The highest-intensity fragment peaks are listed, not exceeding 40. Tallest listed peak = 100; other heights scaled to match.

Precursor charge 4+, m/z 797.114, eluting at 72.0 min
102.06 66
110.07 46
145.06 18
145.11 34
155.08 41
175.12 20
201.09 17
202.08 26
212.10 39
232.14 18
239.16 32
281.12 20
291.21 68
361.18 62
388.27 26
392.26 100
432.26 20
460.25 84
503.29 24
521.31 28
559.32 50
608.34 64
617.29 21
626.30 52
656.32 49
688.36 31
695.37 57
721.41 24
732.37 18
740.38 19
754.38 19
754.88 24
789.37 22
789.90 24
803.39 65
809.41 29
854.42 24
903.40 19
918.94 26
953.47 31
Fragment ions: 291.21 y1, 392.26 y2, 521.31 y3, 608.34 y4, 695.37 y5, 809.41 y6, 953.47 y8, 626.30 y12^2, 232.14 b1, 361.18 b2, 460.25 b3, 559.32 b4, 688.36 b5, 803.39 b6, 903.40 b15^2, 503.29 y3-H2O, 617.29 y12-H2O^2, 656.32 b11-H3PO4^2, 754.38 b13-H3PO4^2, 789.90 b14-H3PO4^2, 854.42 b15-H3PO4^2, 918.94 b16-H3PO4^2, 432.26 a3, 145.06 GS internal, 155.08 GP internal, 201.09 AE internal, 202.08 SN internal, 212.10 PGG internal, 102.06 immonium E, 145.11 intact tag, 754.88 b13-H3PO4^2 13C
Putative IDs:
1) [iTRAQ4plex]-SEVVEDEGPRS[Phospho]PVAEEPGGSGSNSSETK[iTRAQ4plex] (99%)
Molecular formula: C121[13C]6H206N35[15N]2O56P
Explained intensity: 84%
Cleavages seen: 15 of 27

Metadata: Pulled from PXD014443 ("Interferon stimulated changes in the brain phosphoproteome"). Sample organism: Mus musculus. Protease for the digest: trypsin. Acquisition instrument: Q Exactive.